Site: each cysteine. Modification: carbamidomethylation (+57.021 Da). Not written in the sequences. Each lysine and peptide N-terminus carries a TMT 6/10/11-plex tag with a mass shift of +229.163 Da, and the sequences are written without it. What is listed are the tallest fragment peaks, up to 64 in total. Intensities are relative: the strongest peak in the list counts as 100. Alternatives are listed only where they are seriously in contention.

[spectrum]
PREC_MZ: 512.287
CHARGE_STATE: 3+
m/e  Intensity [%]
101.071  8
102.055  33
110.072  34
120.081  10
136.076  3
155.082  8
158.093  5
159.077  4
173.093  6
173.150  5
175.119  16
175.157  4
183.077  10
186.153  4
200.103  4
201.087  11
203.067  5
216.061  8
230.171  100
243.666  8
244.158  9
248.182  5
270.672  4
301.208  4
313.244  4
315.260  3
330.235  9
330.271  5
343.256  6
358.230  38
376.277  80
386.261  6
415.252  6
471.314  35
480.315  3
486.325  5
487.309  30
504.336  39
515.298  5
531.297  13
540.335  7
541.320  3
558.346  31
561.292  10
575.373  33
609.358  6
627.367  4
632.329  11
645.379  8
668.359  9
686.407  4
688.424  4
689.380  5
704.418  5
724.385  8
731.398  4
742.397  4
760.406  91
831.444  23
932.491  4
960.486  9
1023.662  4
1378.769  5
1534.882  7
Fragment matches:
mz,ion
230.171,intact tag
760.406,b5
376.277,y1
504.336,y2
358.230,b1
471.314,b2
575.373,y3
102.055,imm E
558.346,b3
487.309,y2-NH3
831.444,b6
201.087,internal AE
183.077,internal AE-H2O
960.486,b7
244.158,y2-NH3(2+)
330.235,a1
645.379,b4
101.071,imm Q
540.335,b3-H2O
173.093,internal AE-CO
203.067,internal SD
704.418,y4
486.325,y2-H2O
200.103,internal AQ
627.367,b4-H2O
686.407,y4-H2O
932.491,a7
742.397,b5-H2O
541.320,b3-NH3
Sequences that fit:
  QLSSDAEAQK | 0.99
Modifications: only the fixed ones
Formula: C59[13C]8H113N15[15N]2O23
Monoisotopic mass: 1533.8404 Da
Share of listed intensity explained: 72%
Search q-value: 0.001
Source protein: TP53-binding protein 1 (TP53BP1, Q12888)
Position in protein: 874-883
Order not fixed by the main ion series: none

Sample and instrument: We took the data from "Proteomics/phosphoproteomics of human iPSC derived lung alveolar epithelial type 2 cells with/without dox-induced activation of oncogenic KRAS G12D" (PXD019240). The sample under study is from Homo sapiens. Conditions of this sample: strain: iPSC line with NKX2-1 GFP and SFTPC tdTomato reporters; material: iPSC-derived alveolar epithelial type 2 cells; genotype: doxycycline-inducible KRAS G12D in AAVS1; extract: whole proteome; tmt mix: doxycycline vs vehicle. Digestion was done with trypsin. Tandem mass spectra were obtained on Q Exactive HF-X. These are deconvoluted peaks, so an ion of higher charge, the precursor included, can appear at its 1+ m/z.